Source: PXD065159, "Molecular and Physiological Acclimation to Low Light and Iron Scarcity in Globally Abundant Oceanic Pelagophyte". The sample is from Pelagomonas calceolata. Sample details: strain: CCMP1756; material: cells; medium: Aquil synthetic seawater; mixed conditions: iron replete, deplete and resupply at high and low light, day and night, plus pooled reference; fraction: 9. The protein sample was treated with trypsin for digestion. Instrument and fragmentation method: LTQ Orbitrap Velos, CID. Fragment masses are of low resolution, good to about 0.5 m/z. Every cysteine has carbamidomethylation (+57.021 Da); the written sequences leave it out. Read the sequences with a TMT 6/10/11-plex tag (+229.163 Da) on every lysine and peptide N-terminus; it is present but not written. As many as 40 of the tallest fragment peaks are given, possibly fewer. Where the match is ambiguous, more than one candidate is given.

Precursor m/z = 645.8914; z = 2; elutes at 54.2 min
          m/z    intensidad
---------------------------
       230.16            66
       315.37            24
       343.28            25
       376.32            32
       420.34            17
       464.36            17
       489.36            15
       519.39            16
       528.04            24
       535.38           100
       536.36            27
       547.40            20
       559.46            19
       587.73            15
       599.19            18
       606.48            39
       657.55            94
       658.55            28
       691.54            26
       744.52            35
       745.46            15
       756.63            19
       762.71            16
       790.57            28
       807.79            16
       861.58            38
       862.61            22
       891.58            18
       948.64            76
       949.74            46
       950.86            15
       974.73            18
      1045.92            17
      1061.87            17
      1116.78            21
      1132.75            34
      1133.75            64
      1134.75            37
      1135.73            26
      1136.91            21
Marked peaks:
657.55: y7
948.64: y10
949.74: y10+i
606.48: a4
861.58: b7
744.52: y8
658.55: y7+i
790.57: b6
691.54: b5
343.28: b1
315.37: a1
862.61: b7+i
1116.78: b10
547.40: b3
891.58: y9
974.73: b8
519.39: a3
745.46: y8+i
Call: IGFSGVALAAR [0.99]
Modifications: only the fixed ones | Molecular formula: C56[13C]4H100N15[15N]O15 | Calculated mass: 1289.7659 Da | Explained intensity: 48% | Bonds covered: 9 of 10 | Protein: Thioredoxin domain-containing protein (PECAL_3P27390, A0A8J2SHJ8) | Protein positions: 273-283 | Taxon: Pelagomonas calceolata | Residues the ladder does not order: none